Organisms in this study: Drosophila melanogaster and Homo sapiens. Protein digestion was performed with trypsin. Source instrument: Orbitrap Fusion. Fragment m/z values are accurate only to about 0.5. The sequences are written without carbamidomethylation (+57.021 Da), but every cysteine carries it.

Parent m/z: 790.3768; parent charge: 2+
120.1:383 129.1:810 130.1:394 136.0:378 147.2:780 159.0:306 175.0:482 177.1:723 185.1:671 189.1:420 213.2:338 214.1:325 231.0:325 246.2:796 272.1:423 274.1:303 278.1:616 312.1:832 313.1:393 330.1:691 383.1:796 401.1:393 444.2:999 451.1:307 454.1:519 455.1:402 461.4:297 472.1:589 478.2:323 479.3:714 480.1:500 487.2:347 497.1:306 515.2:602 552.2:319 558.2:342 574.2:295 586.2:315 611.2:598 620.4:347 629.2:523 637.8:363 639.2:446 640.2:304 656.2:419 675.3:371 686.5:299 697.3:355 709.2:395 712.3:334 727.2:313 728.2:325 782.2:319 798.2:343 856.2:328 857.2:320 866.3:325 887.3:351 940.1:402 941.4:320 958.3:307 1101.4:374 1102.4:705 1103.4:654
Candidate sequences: {"EEAAATTAAAAAATTTSA": 0.90}
PTMs: none; Bond coverage: 6 of 17; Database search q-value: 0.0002; Observed mass: 1578.739 Da
Matched peaks: b3-18 = 312.1, b4-18 = 383.1, y2 = 177.1, b3 = 330.1, y3 = 278.1, b5 = 472.1, b4 = 401.1, b10 = 887.3, a2 = 231.0, b8-18 = 727.2